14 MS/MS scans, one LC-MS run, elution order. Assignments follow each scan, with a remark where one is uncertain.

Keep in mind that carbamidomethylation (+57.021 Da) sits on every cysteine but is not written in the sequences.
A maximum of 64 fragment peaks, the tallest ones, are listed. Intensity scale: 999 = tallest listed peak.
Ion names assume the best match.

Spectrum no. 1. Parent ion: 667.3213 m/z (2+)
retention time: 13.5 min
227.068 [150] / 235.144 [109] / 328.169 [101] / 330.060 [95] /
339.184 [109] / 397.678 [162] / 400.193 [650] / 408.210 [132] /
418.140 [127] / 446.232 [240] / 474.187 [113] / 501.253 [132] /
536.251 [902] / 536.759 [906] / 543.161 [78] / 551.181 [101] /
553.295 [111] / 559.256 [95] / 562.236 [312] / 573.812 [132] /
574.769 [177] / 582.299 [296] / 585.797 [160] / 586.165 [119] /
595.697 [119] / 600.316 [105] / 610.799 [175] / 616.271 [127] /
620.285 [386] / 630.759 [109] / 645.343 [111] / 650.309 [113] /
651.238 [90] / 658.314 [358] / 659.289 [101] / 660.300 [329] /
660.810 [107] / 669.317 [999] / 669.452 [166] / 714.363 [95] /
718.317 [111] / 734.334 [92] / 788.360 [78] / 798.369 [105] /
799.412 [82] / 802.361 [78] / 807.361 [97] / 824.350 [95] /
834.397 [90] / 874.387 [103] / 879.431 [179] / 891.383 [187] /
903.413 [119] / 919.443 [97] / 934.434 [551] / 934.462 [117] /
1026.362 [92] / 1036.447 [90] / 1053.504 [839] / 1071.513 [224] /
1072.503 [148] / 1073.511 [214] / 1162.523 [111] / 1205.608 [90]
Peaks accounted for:
620.285	y(6)
734.334	y(7) +N
934.434	y(9) +TV
1071.513	y(10) +H
536.251	y(10)++
585.797	y(11)++ +V
400.193	b(3) +YVH
501.253	b(4) +T
600.316	b(5) +V
714.363	b(6) +N
1053.504	y(10)-H2O
582.299	b(5)-H2O
235.144	a(2)
658.314	p-H2O++
Matches:
1) YVHTVNEGGETK: secure
Calculated monoisotopic mass: 1332.6310 Da; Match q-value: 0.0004; Observed mass: 1332.628 Da; Cleavage: one end was not made by the enzyme

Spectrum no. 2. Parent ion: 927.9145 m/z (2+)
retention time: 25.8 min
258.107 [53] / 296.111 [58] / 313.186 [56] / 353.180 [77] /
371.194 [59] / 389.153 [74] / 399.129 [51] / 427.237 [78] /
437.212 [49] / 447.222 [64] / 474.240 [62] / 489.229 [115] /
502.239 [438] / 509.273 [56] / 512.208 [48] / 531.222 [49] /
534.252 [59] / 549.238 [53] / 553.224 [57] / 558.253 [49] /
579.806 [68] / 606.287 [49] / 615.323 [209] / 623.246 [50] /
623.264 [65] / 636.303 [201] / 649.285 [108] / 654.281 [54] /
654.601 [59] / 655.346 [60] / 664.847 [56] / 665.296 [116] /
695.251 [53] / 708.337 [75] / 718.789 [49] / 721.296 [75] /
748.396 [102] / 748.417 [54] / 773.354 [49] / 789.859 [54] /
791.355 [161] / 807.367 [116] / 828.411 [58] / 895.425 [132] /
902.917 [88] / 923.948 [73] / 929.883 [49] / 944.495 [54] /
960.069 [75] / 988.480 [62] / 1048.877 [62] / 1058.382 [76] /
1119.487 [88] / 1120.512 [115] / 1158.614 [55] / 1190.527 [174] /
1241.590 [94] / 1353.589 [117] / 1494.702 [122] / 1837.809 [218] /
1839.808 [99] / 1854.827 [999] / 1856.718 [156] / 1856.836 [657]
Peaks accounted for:
447.222	y(5)
791.355	y(9)
1119.487	y(12) +AQQ[+0.9840]
1190.527	y(13) +A
1353.589	y(14) +Y
371.194	b(4)
502.239	b(5) +M
665.296	b(6) +Y
807.367	b(8) +AA
558.253	y(6)-H2O
773.354	y(9)-H2O
353.180	b(4)-H2O
474.240	a(5)
1854.827	p
258.107	int GEA
Matches:
1) LGEAMYAAQQ[+0.9840]GSAEGGDAK: uncertain
2) LGEAMYAAQ[+0.9840]QGSAEGGDAK: outside chance
Positional isomers that this scan does not fully resolve.
Observed mass: 1853.814 Da

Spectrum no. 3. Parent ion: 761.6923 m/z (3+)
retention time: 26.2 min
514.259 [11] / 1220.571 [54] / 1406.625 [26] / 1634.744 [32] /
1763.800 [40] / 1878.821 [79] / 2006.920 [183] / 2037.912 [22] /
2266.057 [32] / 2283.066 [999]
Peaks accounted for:
1220.571	y(10)
1406.625	y(12) +AN[+0.9840]
1634.744	y(14) +LD
1763.800	y(15) +E
1878.821	y(16) +D
2006.920	y(17) +K
2037.912	b(17)
2283.066	p
Matches:
1) YLKDELDAN[+0.9840]GNRQENFEAR: favoured
Observed mass: 2282.055 Da

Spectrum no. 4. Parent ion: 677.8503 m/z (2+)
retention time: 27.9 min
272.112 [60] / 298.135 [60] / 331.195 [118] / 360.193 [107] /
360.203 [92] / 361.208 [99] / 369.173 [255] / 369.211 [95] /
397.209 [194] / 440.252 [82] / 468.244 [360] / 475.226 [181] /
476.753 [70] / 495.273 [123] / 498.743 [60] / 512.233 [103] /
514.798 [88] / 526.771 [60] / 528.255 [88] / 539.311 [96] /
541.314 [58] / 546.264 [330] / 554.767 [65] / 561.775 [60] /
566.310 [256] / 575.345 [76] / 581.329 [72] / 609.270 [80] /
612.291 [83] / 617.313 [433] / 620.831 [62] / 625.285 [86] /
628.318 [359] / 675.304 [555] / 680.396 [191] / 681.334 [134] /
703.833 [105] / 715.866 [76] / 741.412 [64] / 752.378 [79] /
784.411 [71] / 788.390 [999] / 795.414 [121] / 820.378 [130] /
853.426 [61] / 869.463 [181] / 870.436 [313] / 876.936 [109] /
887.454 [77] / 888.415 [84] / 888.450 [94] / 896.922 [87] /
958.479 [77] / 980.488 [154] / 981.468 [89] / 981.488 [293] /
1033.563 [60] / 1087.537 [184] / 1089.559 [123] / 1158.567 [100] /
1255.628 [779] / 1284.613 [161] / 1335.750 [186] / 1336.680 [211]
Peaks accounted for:
360.203	y(3) +GQR
475.226	y(4) +N[+0.9840]
546.264	y(5) +A
675.304	y(6) +E
788.390	y(7) +L
887.454	y(8) +V
1087.537	y(10) +EA
1158.567	y(11) +A
1255.628	y(12) +P
628.318	y(12)++
397.209	b(4)
468.244	b(5) +A
680.396	b(7) +VL
870.436	y(8)-NH3
369.211	a(4)
440.252	a(5)
581.329	int PAEAVL
Matches:
1) VPAEAVLEAN[+0.9840]GQR: probable
Calculated monoisotopic mass: 1353.6888 Da; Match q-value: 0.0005; Observed mass: 1353.686 Da

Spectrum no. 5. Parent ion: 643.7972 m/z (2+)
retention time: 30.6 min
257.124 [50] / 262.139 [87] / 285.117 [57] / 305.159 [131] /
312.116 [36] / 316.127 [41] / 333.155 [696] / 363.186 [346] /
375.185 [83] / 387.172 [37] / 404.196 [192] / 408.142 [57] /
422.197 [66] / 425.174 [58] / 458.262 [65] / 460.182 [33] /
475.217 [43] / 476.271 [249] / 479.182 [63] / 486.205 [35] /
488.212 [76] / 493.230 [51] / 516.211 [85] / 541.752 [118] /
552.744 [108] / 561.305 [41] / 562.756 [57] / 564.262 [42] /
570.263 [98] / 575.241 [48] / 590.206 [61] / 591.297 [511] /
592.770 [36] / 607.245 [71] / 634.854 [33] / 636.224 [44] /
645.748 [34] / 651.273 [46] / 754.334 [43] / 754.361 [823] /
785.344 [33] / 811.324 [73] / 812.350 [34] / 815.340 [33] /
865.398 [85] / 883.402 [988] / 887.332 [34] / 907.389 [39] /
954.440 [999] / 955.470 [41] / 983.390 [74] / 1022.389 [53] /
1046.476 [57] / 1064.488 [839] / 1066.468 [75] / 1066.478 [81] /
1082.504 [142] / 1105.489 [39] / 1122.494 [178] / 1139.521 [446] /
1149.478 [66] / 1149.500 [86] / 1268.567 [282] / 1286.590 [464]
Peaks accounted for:
262.139	y(2) +DK
363.186	y(3) +T
476.271	y(4) +I
591.297	y(5) +D
754.361	y(6) +Y
883.402	y(7) +E
954.440	y(8) +A
1082.504	y(9) +Q
541.752	y(9)++
1139.521	y(10) +G
570.263	y(10)++
333.155	b(3) +FGQ
404.196	b(4) +A
811.324	b(7) +EYD
458.262	y(4)-H2O
865.398	y(7)-H2O
1064.488	y(9)-H2O
316.127	b(3)-NH3
516.211	b(5)-NH3
907.389	b(8)-NH3
305.159	a(3)
1286.590	p
257.124	int GQA
408.142	int EYD
493.230	int YDIT
Matches:
1) FGQAEYDITDK: secure
Calculated monoisotopic mass: 1285.5826 Da; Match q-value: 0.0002; Observed mass: 1285.580 Da; Cleavage: one end was not made by the enzyme

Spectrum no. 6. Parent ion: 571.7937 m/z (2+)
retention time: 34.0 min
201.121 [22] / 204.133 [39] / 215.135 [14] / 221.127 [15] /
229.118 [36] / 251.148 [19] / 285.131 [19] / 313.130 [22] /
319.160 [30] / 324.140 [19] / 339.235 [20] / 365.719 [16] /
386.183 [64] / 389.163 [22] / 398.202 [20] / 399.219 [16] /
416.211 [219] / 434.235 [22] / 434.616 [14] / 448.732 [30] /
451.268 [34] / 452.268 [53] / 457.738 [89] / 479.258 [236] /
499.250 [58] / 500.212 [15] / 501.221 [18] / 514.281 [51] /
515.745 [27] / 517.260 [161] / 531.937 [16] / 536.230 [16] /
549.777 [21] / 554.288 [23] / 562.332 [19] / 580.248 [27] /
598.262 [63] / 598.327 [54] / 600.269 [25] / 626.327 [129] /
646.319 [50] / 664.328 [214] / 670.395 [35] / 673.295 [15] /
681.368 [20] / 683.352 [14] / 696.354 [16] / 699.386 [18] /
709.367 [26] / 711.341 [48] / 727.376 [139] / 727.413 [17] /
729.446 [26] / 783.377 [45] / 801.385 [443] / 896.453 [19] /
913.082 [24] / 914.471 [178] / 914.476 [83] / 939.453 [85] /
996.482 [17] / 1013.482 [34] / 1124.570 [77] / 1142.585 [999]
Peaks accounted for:
204.133	y(2) +GK
319.160	y(3) +D
416.211	y(4) +P
517.260	y(5) +T
664.328	y(6) +F
801.385	y(7) +H
914.471	y(8) +L
457.738	y(8)++
514.281	y(9)++ +L
229.118	b(2) +DL
479.258	b(4) +LH
626.327	b(5) +F
727.376	b(6) +T
939.453	b(8) +PD
996.482	b(9) +G
398.202	y(4)-H2O
499.250	y(5)-H2O
646.319	y(6)-H2O
783.377	y(7)-H2O
896.453	y(8)-H2O
448.732	y(8)-H2O++
709.367	b(6)-H2O
201.121	a(2)
451.268	a(4)
1142.585	p
251.148	int LH
285.131	int HF
386.183	int HFT
Matches:
1) DLLHFTPDGK: secure
Calculated monoisotopic mass: 1141.5768 Da; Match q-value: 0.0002; Observed mass: 1141.573 Da; Cleavage: one end was not made by the enzyme

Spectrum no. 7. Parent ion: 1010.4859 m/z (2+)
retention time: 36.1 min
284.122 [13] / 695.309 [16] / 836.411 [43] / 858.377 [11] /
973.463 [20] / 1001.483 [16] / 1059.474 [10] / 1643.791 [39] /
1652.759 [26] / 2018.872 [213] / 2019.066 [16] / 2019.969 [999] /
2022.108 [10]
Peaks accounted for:
836.411	y(8)
973.463	y(9) +H
1643.791	y(17)
1001.483	p-H2O++
2019.969	p
Matches:
1) YNVN[+0.9840]GGSIAIGHPFGMTGAR: uncertain
Observed mass: 2018.957 Da

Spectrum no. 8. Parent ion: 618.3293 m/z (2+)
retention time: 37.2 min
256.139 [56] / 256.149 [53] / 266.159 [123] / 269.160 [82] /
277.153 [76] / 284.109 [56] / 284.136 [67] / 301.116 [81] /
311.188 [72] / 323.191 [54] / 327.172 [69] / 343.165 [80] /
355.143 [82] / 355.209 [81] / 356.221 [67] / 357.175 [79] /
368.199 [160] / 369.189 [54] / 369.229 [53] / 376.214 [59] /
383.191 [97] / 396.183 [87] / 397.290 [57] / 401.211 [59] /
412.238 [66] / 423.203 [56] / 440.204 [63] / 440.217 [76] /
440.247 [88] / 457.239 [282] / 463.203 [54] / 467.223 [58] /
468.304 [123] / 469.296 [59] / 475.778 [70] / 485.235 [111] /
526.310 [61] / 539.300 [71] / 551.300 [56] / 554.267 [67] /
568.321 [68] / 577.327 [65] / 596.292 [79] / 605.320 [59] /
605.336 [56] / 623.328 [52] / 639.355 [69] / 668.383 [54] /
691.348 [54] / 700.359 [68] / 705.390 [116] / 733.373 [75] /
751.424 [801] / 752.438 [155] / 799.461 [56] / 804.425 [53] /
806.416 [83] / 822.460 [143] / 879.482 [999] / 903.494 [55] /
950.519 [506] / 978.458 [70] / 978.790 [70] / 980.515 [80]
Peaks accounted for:
355.209	y(3) +AHK
751.424	y(6) +PWL
376.214	y(6)++
822.460	y(7) +A
879.482	y(8) +G
440.247	y(8)++
950.519	y(9) +A
357.175	b(4)
485.235	b(6) +GA
266.159	y(2)-H2O
396.183	b(5)-H2O
467.223	b(6)-H2O
457.239	a(6)
605.320	int PWLAH
Matches:
1) GDIAGAPWLAHK: probable
Calculated monoisotopic mass: 1234.6459 Da; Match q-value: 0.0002; Observed mass: 1234.644 Da; Cleavage: one end was not made by the enzyme

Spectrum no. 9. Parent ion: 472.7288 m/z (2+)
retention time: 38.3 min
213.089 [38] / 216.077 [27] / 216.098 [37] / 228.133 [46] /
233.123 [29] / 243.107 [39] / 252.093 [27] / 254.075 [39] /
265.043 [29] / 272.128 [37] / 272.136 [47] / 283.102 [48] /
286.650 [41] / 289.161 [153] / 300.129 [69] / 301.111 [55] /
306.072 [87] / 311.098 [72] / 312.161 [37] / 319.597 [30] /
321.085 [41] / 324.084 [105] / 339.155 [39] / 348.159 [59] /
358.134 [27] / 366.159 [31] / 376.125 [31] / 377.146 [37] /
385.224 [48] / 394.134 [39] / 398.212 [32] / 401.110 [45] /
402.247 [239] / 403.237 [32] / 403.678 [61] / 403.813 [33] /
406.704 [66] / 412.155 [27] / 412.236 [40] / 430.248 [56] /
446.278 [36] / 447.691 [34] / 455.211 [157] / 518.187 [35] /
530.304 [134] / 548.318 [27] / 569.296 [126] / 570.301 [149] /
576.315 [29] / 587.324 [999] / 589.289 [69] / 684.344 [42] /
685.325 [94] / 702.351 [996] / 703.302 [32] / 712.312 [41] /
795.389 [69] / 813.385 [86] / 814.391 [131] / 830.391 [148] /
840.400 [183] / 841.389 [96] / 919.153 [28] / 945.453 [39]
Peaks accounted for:
289.161	y(2) +NR
402.247	y(3) +L
530.304	y(4) +Q
587.324	y(5) +G
702.351	y(6) +D
243.107	b(2) +NQ
358.134	b(3) +D
272.136	y(2)-NH3
570.301	y(5)-NH3
684.344	y(6)-H2O
685.325	y(6)-NH3
813.385	y(7)-NH3
406.704	y(7)-H2O++
228.133	int LN
301.111	int QDG
Matches:
1) NQDGQLNR: secure
Calculated monoisotopic mass: 943.4472 Da; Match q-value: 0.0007; Observed mass: 943.443 Da; Cleavage: one end was not made by the enzyme

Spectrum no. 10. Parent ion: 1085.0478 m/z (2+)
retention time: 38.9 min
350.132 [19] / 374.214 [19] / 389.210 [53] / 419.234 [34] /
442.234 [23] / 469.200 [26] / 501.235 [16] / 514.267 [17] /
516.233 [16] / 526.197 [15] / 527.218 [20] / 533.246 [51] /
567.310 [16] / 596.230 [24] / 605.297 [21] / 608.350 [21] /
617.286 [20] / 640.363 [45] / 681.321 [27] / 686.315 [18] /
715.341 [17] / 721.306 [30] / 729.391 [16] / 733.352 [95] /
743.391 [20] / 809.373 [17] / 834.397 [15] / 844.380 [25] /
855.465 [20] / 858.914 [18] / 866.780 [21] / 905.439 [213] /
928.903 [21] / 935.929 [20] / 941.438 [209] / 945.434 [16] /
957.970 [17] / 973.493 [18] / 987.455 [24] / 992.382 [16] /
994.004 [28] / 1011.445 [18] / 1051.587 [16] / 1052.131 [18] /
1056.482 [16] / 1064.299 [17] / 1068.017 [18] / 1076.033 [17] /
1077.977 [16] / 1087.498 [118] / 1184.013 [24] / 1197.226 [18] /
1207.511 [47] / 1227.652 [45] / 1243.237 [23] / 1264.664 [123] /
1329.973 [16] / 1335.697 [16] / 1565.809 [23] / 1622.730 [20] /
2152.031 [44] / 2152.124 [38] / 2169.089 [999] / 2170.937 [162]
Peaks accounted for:
389.210	y(4)
681.321	y(6) +YE
844.380	y(7) +Y
941.438	y(8) +P
1264.664	y(11) +PLL
1335.697	y(12) +A
419.234	b(4)
605.297	b(6) +N[+0.9840]A
733.352	b(7) +Q
834.397	b(8) +T
905.439	b(9) +A
501.235	y(5)-NH3
715.341	b(7)-H2O
1076.033	p-H2O++
2169.089	p
Matches:
1) LAAYN[+0.9840]AQTAPLLPYYEGQGK: favoured
2) LAAYNAQ[+0.9840]TAPLLPYYEGQGK: outside chance
Positional isomers that this scan does not fully resolve.
Observed mass: 2168.081 Da

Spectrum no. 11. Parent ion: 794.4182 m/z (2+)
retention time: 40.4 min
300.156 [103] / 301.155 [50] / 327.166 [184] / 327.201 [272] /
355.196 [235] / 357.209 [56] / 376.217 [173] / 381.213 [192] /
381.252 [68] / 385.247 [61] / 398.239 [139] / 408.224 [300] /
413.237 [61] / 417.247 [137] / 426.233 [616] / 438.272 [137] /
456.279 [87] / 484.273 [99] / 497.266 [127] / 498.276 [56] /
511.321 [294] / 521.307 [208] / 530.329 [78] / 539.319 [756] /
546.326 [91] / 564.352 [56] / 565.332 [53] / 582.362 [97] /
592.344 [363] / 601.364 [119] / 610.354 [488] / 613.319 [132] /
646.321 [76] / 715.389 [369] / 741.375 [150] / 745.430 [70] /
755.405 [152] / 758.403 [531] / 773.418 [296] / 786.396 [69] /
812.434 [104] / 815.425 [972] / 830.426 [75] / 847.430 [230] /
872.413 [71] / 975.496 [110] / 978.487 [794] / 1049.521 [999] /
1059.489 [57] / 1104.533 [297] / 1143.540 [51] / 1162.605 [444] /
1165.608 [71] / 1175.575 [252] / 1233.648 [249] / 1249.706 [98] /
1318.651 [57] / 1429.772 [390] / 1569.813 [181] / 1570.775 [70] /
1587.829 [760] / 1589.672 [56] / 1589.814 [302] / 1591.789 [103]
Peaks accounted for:
376.217	y(4)
546.326	y(6) +AV
758.403	y(8) +PD
815.425	y(9) +G
978.487	y(10) +Y
1049.521	y(11) +A
1162.605	y(12) +I
1233.648	y(13) +A
1429.772	y(15) +PV
715.389	y(15)++
355.196	b(4)
426.233	b(5) +A
539.319	b(6) +I
610.354	b(7) +A
773.418	b(8) +Y
830.426	b(9) +G
741.375	y(8)-NH3
521.307	b(6)-H2O
592.344	b(7)-H2O
755.405	b(8)-H2O
812.434	b(9)-H2O
327.201	a(4)
398.239	a(5)
511.321	a(6)
582.362	a(7)
1587.829	p
381.252	int PVAI
Matches:
1) TGPVAIAYGPDAVSAAK: secure
Calculated monoisotopic mass: 1586.8304 Da; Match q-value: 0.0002; Observed mass: 1586.822 Da; Cleavage: one end was not made by the enzyme

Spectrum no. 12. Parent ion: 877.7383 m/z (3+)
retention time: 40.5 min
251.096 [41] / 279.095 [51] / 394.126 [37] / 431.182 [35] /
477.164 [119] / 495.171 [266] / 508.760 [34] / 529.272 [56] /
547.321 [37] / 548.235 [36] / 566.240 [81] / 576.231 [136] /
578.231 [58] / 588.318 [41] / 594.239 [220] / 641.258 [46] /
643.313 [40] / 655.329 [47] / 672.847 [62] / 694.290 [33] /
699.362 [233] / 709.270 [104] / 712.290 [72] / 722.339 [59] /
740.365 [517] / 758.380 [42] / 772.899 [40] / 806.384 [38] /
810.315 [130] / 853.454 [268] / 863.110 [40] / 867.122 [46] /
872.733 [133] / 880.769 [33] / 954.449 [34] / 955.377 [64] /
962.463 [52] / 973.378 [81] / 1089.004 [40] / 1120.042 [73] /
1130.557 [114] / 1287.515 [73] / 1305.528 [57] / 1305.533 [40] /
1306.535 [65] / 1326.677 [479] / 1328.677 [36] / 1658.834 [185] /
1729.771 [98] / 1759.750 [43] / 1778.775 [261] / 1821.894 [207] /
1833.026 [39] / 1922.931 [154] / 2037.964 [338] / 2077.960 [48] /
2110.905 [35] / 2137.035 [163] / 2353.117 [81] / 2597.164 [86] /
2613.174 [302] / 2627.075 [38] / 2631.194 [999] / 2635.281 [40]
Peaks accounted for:
529.272	y(4)
740.365	y(6) +QT[-18.0106]
853.454	y(7) +I
508.760	y(8)++ +Y
1130.557	y(9) +N
1326.677	y(11) +PV
699.362	y(12)++ +A
772.899	y(13)++ +F
1658.834	y(14) +N
1821.894	y(15) +Y
1922.931	y(16) +T
2037.964	y(17) +D
2137.035	y(18) +V
2353.117	y(20) +DT
279.095	b(2) +YD
394.126	b(3) +D
495.171	b(4) +T
594.239	b(5) +V
709.270	b(6) +D
810.315	b(7) +T
973.378	b(8) +Y
1305.528	b(11) +NFA
1778.775	b(15)
655.329	y(11)-NH3++
477.164	b(4)-H2O
576.231	b(5)-H2O
955.377	b(8)-H2O
1287.515	b(11)-H2O
2631.194	p
1306.535	b(11) isotope
Matches:
1) YDDTVDTYNFAPVNYIQT[-18.0106]PQER: probable
Calculated monoisotopic mass: 2630.1925 Da; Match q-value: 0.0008; Observed mass: 2630.193 Da

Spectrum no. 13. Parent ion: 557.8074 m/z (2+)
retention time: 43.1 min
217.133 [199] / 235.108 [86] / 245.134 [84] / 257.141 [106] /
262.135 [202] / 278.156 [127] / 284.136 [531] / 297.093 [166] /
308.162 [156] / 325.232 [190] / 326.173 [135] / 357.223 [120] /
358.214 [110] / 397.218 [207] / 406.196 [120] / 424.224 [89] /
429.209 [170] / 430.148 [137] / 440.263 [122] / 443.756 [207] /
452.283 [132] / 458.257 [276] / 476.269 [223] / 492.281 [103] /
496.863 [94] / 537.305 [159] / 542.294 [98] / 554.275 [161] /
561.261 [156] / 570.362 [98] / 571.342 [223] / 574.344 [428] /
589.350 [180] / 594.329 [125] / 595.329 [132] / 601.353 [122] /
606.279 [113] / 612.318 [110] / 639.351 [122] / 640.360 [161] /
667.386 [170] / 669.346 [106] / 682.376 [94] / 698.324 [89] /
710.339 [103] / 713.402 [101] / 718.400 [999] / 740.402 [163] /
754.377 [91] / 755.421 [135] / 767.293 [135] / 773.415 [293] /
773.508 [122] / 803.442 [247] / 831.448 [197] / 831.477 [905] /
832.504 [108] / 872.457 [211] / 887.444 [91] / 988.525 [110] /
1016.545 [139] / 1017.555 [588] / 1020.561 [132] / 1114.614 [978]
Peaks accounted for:
262.135	y(2) +DK
476.269	y(4) +TL
589.350	y(5) +L
718.400	y(6) +E
831.477	y(7) +L
1017.555	y(8) +W
284.136	b(2) +PW
397.218	b(3) +L
639.351	b(5) +EL
740.402	b(6) +T
458.257	y(4)-H2O
571.342	y(5)-H2O
1114.614	p
429.209	int WLE
542.294	int WLEL
Matches:
1) PWLELTLDK: secure
Calculated monoisotopic mass: 1113.6070 Da; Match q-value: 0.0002; Observed mass: 1113.600 Da; Cleavage: one end was not made by the enzyme

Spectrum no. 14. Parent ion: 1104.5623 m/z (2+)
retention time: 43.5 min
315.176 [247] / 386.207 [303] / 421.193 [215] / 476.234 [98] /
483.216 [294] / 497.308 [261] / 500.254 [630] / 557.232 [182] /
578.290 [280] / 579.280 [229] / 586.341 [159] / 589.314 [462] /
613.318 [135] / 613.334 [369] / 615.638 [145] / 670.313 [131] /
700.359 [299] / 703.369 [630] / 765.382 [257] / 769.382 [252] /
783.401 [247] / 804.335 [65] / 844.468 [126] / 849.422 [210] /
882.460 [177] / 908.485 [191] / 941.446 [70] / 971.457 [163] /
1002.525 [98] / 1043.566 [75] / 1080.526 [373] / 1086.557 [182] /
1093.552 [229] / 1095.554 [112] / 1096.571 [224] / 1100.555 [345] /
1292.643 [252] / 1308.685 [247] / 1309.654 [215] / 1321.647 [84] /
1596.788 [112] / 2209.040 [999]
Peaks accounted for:
476.234	y(4)
589.314	y(5) +I
703.369	y(6) +N
1093.552	y(9) +NYI
500.254	b(5)
613.334	b(6) +I
700.359	b(7) +S
483.216	b(5)-NH3
783.401	b(8)-H2O
882.460	b(9)-H2O
1095.554	p-H2O++
Matches:
1) NASNLISTVTNNYINIAEQ[+0.9840]K: uncertain
Observed mass: 2207.110 Da

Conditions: The analysed material came from Caulobacter vibrioides NA1000. The enzyme used for digestion was trypsin. Recorded on timsTOF Pro.